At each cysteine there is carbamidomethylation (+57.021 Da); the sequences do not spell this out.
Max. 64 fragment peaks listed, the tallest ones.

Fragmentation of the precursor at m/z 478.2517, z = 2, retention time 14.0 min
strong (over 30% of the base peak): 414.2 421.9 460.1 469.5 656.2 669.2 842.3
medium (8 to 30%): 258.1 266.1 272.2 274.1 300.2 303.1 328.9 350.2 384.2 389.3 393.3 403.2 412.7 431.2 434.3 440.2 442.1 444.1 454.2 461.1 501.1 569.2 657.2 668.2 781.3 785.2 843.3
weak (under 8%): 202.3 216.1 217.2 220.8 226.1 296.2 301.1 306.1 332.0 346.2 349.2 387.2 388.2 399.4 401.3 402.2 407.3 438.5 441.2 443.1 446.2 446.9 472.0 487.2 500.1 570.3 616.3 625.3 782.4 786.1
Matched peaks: 421.9 -> y7^2, 842.3 -> y7, 469.5 -> p-H2O^2, 656.2 -> y5, 440.2 -> y3, 393.3 -> y6^2, 272.2 -> a3, 303.1 -> y2, 843.3 -> y7 M+1, 569.2 -> y4, 300.2 -> b3, 785.2 -> y6, 781.3 -> b7, 657.2 -> y5 M+1, 387.2 -> b4, 570.3 -> y4 M+1, 786.1 -> y6 M+1, 441.2 -> y3 M+1, 782.4 -> b7 M+1
Top hit: LGESEHKR
Confidence in the match: 0.99
Could also be: none close
Elemental formula: C39H66N14O14
Error: +0.6 ppm
Share of listed intensity explained: 46%
Bonds covered: 7 of 7
From protein: Transcriptional regulatory protein LevR (levR, P23914)
Species: Bacillus subtilis
Order taken from the database: none

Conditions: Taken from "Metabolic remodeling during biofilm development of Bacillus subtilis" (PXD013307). Sample organism: Bacillus subtilis subsp. subtilis NCIB 3610 = ATCC 6051 = DSM 10. Recorded for this sample: strain: NCIB 3610; material: pellicle biofilm cells; time: 28 h. The proteins underwent trypsin digestion. Precursor fragmentation: HCD. Fragment m/z values are accurate only to about 0.5.